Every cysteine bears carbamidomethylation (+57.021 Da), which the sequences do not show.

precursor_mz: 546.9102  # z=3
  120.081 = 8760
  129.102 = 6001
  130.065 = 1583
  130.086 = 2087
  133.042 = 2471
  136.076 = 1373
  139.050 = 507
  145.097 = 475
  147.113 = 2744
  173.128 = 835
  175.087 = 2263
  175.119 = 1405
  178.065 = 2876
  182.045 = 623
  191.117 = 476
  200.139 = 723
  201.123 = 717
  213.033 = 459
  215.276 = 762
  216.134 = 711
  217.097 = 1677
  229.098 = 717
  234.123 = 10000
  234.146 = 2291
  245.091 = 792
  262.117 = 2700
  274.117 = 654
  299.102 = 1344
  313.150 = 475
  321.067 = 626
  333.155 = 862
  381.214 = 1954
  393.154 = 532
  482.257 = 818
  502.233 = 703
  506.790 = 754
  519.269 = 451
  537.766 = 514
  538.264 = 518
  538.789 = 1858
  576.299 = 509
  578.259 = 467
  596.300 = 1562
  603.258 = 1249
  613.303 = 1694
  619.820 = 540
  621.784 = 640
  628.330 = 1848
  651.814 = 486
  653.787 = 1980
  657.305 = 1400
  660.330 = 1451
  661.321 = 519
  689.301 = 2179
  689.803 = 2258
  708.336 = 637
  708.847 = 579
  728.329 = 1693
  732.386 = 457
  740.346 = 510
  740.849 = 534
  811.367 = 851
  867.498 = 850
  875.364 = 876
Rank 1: NFATSN(deam)KM(ox)DMTFSK
Confidence in the match: 95%
Also possible: n/a
Molecular formula: C69H107N17O25S2
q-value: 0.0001
Protein match: Apolipoprotein B-100 (APOB, P04114)
Observed mass: 1637.709 Da
Order taken from the database: N1-F2, S5-N6
Ion assignments:
| m/z | ion |
|---|---|
| 120.081 | imm F |
| 129.102 | y1-H2O |
| 130.086 | y1-NH3 |
| 147.113 | y1 |
| 216.134 | y2-H2O |
| 234.123 | a2 |
| 234.146 | y2 |
| 245.091 | b2-NH3 |
| 262.117 | b2 |
| 333.155 | b3 |
| 381.214 | y3 |
| 482.257 | y4 |
| 502.233 | y8++ |
| 603.258 | y10++ |
| 613.303 | y5 |
| 621.784 | y11-CH4SO++ |
| 653.787 | y11++ |
| 657.305 | y12-CH4SO++ |
| 689.301 | y12++ |
| 689.803 | y12++ isotope |
| 728.329 | y6 |
| 811.367 | y7-CH4SO |
| 875.364 | y7 |

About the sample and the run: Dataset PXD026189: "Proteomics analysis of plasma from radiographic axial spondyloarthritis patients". The sample derives from Homo sapiens. Conditions of this sample: material: depleted plasma; time: baseline; treatment: none (pre-treatment); clinical group: axial spondyloarthritis, non-responder. Digestion: trypsin. MS used: Q Exactive HF.